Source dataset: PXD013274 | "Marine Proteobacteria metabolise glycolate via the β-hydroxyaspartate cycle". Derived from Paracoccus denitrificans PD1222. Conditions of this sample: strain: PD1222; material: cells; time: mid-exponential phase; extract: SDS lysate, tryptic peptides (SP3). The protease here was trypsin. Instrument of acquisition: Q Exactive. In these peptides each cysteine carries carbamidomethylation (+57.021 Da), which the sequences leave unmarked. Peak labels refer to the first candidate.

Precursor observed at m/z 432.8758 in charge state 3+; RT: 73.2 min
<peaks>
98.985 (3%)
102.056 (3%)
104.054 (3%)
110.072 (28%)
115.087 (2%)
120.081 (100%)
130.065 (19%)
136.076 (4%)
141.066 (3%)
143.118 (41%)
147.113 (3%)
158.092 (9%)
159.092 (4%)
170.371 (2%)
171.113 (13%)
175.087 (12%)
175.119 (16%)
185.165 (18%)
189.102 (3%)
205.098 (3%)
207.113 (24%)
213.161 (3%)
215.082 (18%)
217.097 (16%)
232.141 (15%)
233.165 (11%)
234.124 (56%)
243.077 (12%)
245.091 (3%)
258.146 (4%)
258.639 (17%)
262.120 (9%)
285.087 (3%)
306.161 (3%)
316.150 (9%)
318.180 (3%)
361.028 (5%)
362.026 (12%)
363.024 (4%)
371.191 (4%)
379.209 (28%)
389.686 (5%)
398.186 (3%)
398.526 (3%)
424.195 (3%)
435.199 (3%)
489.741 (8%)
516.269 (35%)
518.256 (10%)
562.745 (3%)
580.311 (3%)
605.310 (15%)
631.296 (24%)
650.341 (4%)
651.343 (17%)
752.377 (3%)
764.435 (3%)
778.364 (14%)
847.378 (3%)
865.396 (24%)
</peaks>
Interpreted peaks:
ion	m/z
y1+	175.119
y2+	232.141
y3+	379.209
y4+	516.269
y4++	258.639
y5+	631.296
y5++	316.150
y6+	778.364
y6++	389.686
y7+	865.396
y8++	489.741
y9++	518.256
b2+	262.120
y1-NH3+	158.092
y7-H2O++	424.195
b2-NH3+	245.091
a2+	234.124
GL-CO internal	143.118
GL internal	171.113
FG internal	205.098
GLS internal	258.146
FGL internal	318.180
H immonium	110.072
F immonium	120.081
Assignment: NFGLSFDHFGR - almost certain
Mods: none
Elemental formula: C60H81N17O16
Bond coverage: 9 of 10
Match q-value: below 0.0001
Source protein: Methionine--tRNA ligase (metG, A1B3P3)
Order taken from the database: N1-F2